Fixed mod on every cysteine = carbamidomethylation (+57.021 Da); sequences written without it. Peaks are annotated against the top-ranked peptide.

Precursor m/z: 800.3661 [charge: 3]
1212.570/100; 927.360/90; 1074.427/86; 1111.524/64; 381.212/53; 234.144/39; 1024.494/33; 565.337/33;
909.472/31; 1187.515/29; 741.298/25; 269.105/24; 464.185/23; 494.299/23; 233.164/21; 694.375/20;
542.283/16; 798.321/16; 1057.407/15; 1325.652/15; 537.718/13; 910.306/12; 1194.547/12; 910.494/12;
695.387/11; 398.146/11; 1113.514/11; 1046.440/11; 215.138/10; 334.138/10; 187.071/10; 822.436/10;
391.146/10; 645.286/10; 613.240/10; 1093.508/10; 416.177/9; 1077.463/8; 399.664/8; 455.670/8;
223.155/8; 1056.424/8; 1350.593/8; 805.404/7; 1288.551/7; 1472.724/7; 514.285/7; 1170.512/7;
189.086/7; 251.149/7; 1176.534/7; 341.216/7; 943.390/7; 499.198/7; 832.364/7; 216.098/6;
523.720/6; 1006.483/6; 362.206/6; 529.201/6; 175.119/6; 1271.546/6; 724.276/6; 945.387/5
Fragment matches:
y2+	234.144
y3+	381.212
y4+	494.299
y5+	565.337
y6+	694.375
y7+	822.436
y8+	909.472
y9+	1024.494
y10+	1111.524
y11+	1212.570
y12+	1325.652
y13+	1472.724
b2+	269.105
b3+	398.146
b4+	499.198
b5+	613.240
b6+	741.298
b7+	798.321
b7++	399.664
b8+	927.360
b8++	464.185
b9+	1074.427
b9++	537.718
b10+	1187.515
b11+	1288.551
y7-NH3+	805.404
y9-H2O+	1006.483
y10-H2O+	1093.508
b6-NH3+	724.276
b7-NH3++	391.146
b8-NH3++	455.670
b9-H2O+	1056.424
b9-NH3+	1057.407
b9-NH3++	529.201
b11-NH3+	1271.546
a9+	1046.440
GE internal	187.071
TS internal	189.086
IT internal	215.138
TN internal	216.098
GEF internal	334.138
FIT internal	362.206
SQEA internal	416.177
Proposed peptide: MHETNQGEFITSDSQEALFSK
Est. probability: 99%
Mods: none
Bonds covered: 18 of 20

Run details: Organism of origin: Homo sapiens. Recorded for this sample: strain: K562; treatment: none (nuclear proteome); extract: nuclear extract, FASP digest; method: label-free, SAX fractionation; fraction: SAX pH 3. Digestion of the proteins employed trypsin. Fragmentation: HCD.